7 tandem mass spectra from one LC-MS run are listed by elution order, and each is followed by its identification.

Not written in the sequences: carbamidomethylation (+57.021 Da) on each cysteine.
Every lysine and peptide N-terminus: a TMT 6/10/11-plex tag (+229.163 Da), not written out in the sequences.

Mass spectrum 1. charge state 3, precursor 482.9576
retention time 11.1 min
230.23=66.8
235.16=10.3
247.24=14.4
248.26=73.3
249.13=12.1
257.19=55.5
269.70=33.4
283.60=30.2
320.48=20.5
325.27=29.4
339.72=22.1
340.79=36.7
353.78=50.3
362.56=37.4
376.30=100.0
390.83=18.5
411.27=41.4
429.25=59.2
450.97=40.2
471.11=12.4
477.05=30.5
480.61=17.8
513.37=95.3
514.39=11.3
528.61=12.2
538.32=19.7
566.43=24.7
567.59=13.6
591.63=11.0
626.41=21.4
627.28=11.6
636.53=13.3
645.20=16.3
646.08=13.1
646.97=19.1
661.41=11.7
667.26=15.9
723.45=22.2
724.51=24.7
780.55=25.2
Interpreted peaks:
* 257.19 = y(2) 2+
* 283.60 = b(4) 2+
* 325.27 = b(5)-H2O 2+
* 362.56 = b(6) 2+ or y(4) 2+
* 376.30 = y(1)
* 390.83 = y(5) 2+
* 411.27 = b(7) 2+ or b(3)-H2O
* 429.25 = b(3)
* 477.05 = precursor-H2O 3+
* 513.37 = y(2)
* 514.39 = y(2) 13C
* 538.32 = y(8) 2+ or a(4)
* 566.43 = b(4)
* 626.41 = y(3)
* 627.28 = y(3) 13C
* 667.26 = b(5)
* 723.45 = y(4)
* 724.51 = b(6)
* 780.55 = y(5)
Top hit: AAGHTGPLHK, probability 0.99
Mass error: +0.1 ppm | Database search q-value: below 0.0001 | Taxon: Mus musculus

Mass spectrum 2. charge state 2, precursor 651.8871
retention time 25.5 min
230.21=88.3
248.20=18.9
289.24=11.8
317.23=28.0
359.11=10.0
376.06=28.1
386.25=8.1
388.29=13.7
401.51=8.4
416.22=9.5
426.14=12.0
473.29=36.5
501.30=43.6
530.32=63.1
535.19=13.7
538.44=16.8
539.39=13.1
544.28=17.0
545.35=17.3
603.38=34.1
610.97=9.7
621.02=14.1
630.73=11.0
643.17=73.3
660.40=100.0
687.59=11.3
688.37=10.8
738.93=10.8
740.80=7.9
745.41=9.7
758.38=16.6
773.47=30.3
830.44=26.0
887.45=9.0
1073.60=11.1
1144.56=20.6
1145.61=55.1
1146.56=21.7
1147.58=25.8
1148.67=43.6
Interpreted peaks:
* 289.24 = a(1)
* 317.23 = b(1)
* 376.06 = y(1)
* 388.29 = a(2)
* 416.22 = b(2)
* 473.29 = y(2)
* 530.32 = y(3)
* 545.35 = b(3)
* 660.40 = b(4)
* 745.41 = a(5)
* 758.38 = y(5)
* 773.47 = b(5)
* 830.44 = b(6)
* 887.45 = y(6)
Top hit: SVEDIGPK, probability 0.99
Mass error: -0.0 ppm | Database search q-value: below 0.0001 | Taxon: Mus musculus

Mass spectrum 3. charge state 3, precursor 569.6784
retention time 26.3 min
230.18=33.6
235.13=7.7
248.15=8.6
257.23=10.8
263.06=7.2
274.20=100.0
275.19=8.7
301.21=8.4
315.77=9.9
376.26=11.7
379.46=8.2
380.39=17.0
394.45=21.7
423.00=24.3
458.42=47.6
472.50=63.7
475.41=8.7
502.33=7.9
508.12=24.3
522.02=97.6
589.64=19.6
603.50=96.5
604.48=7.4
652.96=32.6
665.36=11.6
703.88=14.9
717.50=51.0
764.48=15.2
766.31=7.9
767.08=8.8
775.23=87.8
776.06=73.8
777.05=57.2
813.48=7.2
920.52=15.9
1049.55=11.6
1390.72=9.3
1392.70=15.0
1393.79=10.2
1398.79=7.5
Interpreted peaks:
* 257.23 = y(2)-NH3
* 274.20 = y(2)
* 301.21 = b(1)
* 394.45 = b(3) 2+
* 423.00 = b(4) 2+
* 472.50 = b(5) 2+
* 502.33 = y(4)
* 522.02 = b(6) 2+
* 603.50 = b(7) 2+
* 652.96 = b(8) 2+
* 665.36 = y(5)
* 703.88 = y(10) 2+
* 717.50 = b(9) 2+
* 764.48 = y(6)
* 767.08 = b(10) 2+
* 920.52 = y(8)
* 1049.55 = y(9)
Top hit: AKEGVVYVEVR, probability 0.99
Mass error: +0.1 ppm | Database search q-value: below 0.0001 | Taxon: Mus musculus

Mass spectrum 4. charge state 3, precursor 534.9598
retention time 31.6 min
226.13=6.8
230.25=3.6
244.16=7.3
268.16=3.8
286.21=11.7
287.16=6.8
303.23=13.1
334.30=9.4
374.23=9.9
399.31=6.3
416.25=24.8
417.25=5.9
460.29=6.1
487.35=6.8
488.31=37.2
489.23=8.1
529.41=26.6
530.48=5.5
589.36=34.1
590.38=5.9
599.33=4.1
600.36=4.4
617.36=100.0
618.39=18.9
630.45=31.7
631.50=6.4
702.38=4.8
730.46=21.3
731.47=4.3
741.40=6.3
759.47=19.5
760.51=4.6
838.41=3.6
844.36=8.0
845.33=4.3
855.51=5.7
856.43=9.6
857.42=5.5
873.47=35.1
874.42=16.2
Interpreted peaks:
* 286.21 = y(2)-NH3
* 303.23 = y(2)
* 374.23 = b(2)
* 399.31 = y(3)-NH3
* 416.25 = y(3)
* 417.25 = y(3) 13C
* 460.29 = a(3)
* 487.35 = b(7) 2+
* 488.31 = b(3)
* 489.23 = b(3) 13C
* 529.41 = y(4)
* 530.48 = y(4) 13C
* 589.36 = a(4)
* 599.33 = b(4)-H2O
* 600.36 = b(4)-NH3
* 617.36 = b(4)
* 618.39 = b(4) 13C
* 630.45 = y(5)
* 631.50 = y(5) 13C
* 730.46 = b(5)
* 731.47 = b(5) 13C
* 759.47 = y(6)
* 760.51 = y(6) 13C
* 844.36 = b(6)
* 845.33 = b(6) 13C
* 855.51 = y(7)-H2O
* 873.47 = y(7)
* 874.42 = y(7) 13C
Top hit: GSNELNETLLQR, probability 0.99
Mass error: -0.0 ppm | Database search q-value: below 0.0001 | Taxon: Mus musculus

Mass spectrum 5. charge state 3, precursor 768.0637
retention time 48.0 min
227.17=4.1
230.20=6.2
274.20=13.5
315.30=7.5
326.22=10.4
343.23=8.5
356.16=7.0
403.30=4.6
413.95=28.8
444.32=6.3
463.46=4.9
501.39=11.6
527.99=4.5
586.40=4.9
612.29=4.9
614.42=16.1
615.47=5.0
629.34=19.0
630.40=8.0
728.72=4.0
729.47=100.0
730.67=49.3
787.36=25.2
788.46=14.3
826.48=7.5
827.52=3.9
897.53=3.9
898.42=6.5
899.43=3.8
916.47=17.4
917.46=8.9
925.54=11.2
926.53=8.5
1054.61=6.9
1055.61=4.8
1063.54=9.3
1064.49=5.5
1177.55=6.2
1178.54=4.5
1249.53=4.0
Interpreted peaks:
* 274.20 = y(2)
* 343.23 = b(1)
* 403.30 = y(3)
* 413.95 = b(6) 2+
* 444.32 = b(2)
* 501.39 = b(3)
* 586.40 = a(4)
* 612.29 = y(5)-NH3
* 614.42 = b(4)
* 615.47 = b(4) 13C
* 629.34 = y(5)
* 630.40 = y(5) 13C
* 729.47 = b(5)
* 787.36 = y(7)
* 788.46 = y(7) 13C
* 826.48 = b(6)
* 827.52 = b(6) 13C
* 897.53 = a(7)
* 898.42 = y(8)-H2O
* 916.47 = y(8)
* 917.46 = y(8) 13C
* 925.54 = b(7)
* 926.53 = b(7) 13C
* 1054.61 = b(8)
* 1063.54 = y(9)
* 1177.55 = y(10)
* 1178.54 = y(10) 13C
Top hit: ITGLDPVEANFEGTPEEVR, probability 0.99
Mass error: +0.1 ppm | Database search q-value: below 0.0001 | Taxon: Mus musculus

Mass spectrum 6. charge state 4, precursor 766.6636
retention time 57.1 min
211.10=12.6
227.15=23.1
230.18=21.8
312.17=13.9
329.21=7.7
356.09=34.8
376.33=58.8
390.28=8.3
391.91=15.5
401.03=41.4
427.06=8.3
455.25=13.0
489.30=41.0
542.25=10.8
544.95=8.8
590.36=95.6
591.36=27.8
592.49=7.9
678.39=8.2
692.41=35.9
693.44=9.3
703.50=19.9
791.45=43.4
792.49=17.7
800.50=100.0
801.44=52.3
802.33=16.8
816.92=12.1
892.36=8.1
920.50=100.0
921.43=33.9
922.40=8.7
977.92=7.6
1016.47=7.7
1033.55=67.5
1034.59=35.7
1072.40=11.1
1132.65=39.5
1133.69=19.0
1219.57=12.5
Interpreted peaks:
* 329.21 = b(1)
* 376.33 = y(1)
* 401.03 = y(5) 2+
* 489.30 = y(2)
* 590.36 = y(3)
* 591.36 = y(3) 13C
* 692.41 = b(4)
* 693.44 = b(4) 13C
* 703.50 = y(4)
* 791.45 = b(5)
* 792.49 = b(5) 13C
* 800.50 = y(5)
* 801.44 = y(5) 13C
* 920.50 = b(6)
* 921.43 = b(6) 13C
* 1033.55 = b(7)
* 1034.59 = b(7) 13C
* 1072.40 = y(17) 2+
* 1132.65 = b(8) or b(18) 2+
* 1219.57 = b(9)
Top hit: VFSEVELVSNNM[+15.9949]QSPEEVPITLK, probability 0.99
Mass error: +0.0 ppm | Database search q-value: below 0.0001 | Taxon: Mus musculus

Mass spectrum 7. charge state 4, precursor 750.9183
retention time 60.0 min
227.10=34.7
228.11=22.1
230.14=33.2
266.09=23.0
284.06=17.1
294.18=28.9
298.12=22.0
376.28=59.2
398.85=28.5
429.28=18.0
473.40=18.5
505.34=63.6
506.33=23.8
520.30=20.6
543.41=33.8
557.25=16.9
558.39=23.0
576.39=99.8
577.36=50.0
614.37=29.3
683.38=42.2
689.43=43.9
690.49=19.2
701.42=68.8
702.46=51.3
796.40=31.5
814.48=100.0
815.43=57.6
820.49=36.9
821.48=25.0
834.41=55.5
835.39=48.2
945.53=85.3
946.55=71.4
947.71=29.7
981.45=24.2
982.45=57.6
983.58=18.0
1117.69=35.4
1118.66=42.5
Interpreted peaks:
* 376.28 = y(1)
* 473.40 = b(7) 2+
* 505.34 = y(2)
* 506.33 = y(2) 13C
* 543.41 = b(3)
* 558.39 = y(3)-H2O
* 576.39 = y(3)
* 577.36 = y(3) 13C
* 614.37 = b(4)
* 683.38 = b(5)-H2O
* 689.43 = y(4)
* 690.49 = y(4) 13C
* 701.42 = b(5)
* 814.48 = b(6)
* 815.43 = b(6) 13C
* 820.49 = y(5)
* 821.48 = y(5) 13C
* 945.53 = b(7)
* 1117.69 = y(8)
Top hit: VVDASIMPSVVSGNLNAPTVMIAEK, probability 0.90
Mass error: -0.0 ppm | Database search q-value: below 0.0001 | Taxon: Mus musculus

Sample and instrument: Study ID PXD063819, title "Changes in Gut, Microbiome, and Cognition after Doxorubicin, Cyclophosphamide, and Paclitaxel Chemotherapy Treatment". The analysed material came from Mus musculus. Mice were treated with chemotherapy (doxorubicin, cyclophosphamide and paclitaxel) to relate intestinal inflammation, gut microbiome changes and cognitive changes. Proteins were quantified in one TMT multiplex combining treated and control samples, split into basic-pH super-fractions. The protein sample was treated with trypsin for digestion. Instrument used: Orbitrap Eclipse. The fragment scans are low resolution (about ±0.5 m/z).